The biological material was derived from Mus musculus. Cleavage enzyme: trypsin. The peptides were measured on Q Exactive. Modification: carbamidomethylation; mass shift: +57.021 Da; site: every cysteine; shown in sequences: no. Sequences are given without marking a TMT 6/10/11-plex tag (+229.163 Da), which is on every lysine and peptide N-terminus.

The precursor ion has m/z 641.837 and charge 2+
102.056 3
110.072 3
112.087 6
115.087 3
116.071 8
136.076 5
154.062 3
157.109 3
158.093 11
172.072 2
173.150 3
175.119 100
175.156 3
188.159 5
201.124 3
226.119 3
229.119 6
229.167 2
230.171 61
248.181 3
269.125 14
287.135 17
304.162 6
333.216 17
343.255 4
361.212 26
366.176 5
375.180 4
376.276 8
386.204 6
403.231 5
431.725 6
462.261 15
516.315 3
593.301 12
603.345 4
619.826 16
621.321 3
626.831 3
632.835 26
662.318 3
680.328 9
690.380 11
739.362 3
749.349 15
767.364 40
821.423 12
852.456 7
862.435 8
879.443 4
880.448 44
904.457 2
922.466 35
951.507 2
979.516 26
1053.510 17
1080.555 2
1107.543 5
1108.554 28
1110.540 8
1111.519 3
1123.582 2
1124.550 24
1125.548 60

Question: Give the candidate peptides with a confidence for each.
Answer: MTMSSLVER
Confidence: 99%

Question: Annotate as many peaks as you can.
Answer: y1 (175.119); cleaved tag (230.171); b6 (880.448); b5 (767.364); y8 (922.466); b8 (1108.554); b1 (361.212); b7 (979.516); prec-H2O 2+ (632.835); a1 (333.216); y2-NH3 (287.135); b5-H2O (749.349); b2 (462.261); y7 (821.423); b3 (593.301); y1-NH3 (158.093); y6 (690.380); b4 (680.328); b6-H2O (862.435); a6 (852.456); y2 (304.162); y3-NH3 (386.204); int(VE) (229.119); R-NH3 immonium (112.087); y3 (403.231); y5 (603.345); b4-H2O (662.318); y4 (516.315); E immonium (102.056); int(SL) (201.124); y1-H2O (157.109); y8-H2O (904.457)

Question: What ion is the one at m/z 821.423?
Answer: The signal at m/z 821.423 is annotated y7: the last 7 residues (MSSLVER), charge 1+.

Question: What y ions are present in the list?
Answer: y1, y2, y3, y4, y5, y6, y7 and y8.